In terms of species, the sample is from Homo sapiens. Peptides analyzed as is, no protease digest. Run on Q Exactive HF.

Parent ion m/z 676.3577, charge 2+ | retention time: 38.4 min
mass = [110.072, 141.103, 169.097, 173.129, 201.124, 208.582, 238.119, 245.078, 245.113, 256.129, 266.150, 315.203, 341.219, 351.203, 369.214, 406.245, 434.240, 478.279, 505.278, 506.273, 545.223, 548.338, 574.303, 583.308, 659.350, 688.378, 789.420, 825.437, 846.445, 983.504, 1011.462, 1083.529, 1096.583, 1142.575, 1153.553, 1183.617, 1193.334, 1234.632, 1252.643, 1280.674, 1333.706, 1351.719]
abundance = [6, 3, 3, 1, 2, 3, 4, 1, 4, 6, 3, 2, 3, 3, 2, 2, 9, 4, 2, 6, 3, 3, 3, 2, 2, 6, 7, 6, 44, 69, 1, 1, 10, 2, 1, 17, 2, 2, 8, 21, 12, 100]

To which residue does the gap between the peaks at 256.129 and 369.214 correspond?
Gap of 113.085 observed, consistent with residue mass 113.084 for leucine or isoleucine (L/I).

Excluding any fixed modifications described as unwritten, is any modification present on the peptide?
No reportable modification.

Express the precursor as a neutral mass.
Neutral mass: 1350.701 Da; formula: (m/z − 1.00728) × 2.

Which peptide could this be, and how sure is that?
  APSIHGHDYVKK, probability 99%

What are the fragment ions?
110.072  immonium H
141.103  a2+
169.097  b2+
173.129  internal SI-CO
201.124  internal SI
238.119  b3-H2O+
256.129  b3+
341.219  a4+
351.203  b4-H2O+
369.214  b4+
478.279  a5+
506.273  b5+
583.308  y10-H2O++
789.420  y6+
846.445  y7+
983.504  y8+
1096.583  y9+
1183.617  y10+
1280.674  y11+
1351.719  precursor+